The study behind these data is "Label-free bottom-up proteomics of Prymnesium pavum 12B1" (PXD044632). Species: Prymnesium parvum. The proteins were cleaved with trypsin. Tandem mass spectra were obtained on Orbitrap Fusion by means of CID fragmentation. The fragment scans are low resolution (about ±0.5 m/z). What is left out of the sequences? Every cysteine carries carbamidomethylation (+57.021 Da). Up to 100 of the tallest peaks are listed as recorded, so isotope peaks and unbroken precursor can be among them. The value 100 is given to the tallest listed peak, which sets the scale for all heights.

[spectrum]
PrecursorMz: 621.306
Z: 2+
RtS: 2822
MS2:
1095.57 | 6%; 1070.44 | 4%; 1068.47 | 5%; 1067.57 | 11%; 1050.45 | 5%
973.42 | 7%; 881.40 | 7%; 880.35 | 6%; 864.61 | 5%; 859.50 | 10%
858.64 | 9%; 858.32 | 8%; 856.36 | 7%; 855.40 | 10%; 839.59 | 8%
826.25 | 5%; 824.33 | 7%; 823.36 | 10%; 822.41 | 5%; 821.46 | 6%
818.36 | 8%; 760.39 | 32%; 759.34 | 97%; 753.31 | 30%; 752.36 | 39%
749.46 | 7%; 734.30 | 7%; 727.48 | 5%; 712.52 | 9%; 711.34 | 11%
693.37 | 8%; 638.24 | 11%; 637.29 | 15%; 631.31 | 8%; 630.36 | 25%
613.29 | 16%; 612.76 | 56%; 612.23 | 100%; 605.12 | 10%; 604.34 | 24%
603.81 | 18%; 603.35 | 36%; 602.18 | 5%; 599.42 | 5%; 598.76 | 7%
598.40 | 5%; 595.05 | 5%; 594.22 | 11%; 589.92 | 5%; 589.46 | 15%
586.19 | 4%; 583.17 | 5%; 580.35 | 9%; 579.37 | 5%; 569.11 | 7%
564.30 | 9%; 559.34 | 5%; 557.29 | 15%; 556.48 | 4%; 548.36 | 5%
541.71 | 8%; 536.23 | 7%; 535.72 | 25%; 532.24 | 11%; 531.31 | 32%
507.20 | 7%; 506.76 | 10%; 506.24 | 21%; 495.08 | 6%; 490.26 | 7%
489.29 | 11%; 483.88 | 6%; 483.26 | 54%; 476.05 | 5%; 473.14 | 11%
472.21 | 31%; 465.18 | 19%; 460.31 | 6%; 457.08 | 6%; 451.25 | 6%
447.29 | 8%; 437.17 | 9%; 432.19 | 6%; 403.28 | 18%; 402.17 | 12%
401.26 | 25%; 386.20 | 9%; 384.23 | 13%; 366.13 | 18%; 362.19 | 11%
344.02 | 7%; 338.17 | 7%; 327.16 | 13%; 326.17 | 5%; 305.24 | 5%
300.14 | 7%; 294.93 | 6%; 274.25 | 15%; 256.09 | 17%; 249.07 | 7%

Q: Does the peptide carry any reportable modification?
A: Negative.

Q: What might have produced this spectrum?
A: GGGPDVEVQEVR 0.99

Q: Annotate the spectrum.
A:
- y2, 274.25
- y3, 403.28
- y4, 531.31
- y5, 630.36
- y6, 759.34
- y7, 858.64
- y10 2+, 564.30
- b5, 384.23
- b6, 483.26
- b8, 711.34
- b11, 1067.57
- y3-NH3, 386.20
- b5-H2O, 366.13
- b6-H2O, 465.18
- b7-H2O, 594.22
- b8-H2O, 693.37
- b9-H2O, 821.46
- b11-NH3, 1050.45
- p-H2O 2+, 612.76
- y4 iso1, 532.24
- b7-H2O iso1, 595.05
- y5 iso1, 631.31
- y6 iso1, 760.39
- b11 iso1, 1068.47

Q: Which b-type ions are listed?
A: b5, b6, b8 and b11.

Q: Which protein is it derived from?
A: Uncharacterized protein (AB1Y20_000524, A0AB34K5K9), residues 618 to 629.

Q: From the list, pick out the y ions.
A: y2, y3, y4, y5, y6, y7 and y10.